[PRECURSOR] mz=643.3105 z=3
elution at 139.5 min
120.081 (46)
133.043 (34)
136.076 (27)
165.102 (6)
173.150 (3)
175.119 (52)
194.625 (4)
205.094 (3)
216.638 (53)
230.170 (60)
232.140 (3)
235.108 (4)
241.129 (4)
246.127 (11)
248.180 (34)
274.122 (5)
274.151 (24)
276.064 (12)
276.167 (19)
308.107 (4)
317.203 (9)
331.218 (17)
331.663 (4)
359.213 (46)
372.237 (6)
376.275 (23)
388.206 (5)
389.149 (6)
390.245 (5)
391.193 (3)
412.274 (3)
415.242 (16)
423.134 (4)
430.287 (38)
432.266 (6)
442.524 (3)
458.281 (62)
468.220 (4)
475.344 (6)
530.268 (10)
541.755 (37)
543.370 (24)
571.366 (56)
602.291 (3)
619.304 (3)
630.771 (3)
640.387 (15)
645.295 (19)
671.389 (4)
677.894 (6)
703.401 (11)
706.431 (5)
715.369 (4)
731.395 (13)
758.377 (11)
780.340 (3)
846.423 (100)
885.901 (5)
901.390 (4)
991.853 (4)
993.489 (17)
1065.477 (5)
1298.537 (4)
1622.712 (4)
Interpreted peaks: 120.081: F immonium | 133.043: C(cam) immonium | 175.119: y1 | 216.638: y3^2+ | 230.170: cleaved tag | 246.127: internal-LC[Carbamidomethyl]-CO | 274.122: internal-LC[Carbamidomethyl] | 274.151: y4^2+ | 276.064: internal-C[Carbamidomethyl]D | 308.107: internal-FC[Carbamidomethyl] | 331.218: y2 | 331.663: y5^2+ | 359.213: b1 | 388.206: y6^2+ | 389.149: internal-LC[Carbamidomethyl]D | 415.242: y3-NH3 | 423.134: internal-C[Carbamidomethyl]DF | 430.287: a2 | 432.266: y3 | 458.281: b2 | 468.220: y7^2+ | 530.268: y4-NH3 | 541.755: y8^2+ | 543.370: a3 | 571.366: b3 | 645.295: y5-NH3 | 703.401: a4 | 731.395: b4 | 758.377: y6-NH3 | 846.423: b5 | 993.489: b6 | 1065.477: y8-NH3
Rank 1: [TMT6plex]-EVLC[Carbamidomethyl]DFC[Carbamidomethyl]LDDTRR
Est. probability: 0.99
Mods: a TMT 6/10/11-plex tag on the N-terminus, carbamidomethylation on C4 and carbamidomethylation on C7
Explained intensity: 78%
From protein: Tripartite motif-containing protein 16 (TRIM16, O95361)
Organism: Homo sapiens
Observed mass: 1926.910 Da

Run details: Sample species: Homo sapiens. Digested with trypsin. Note that the data were acquired on Q Exactive with HCD fragmentation.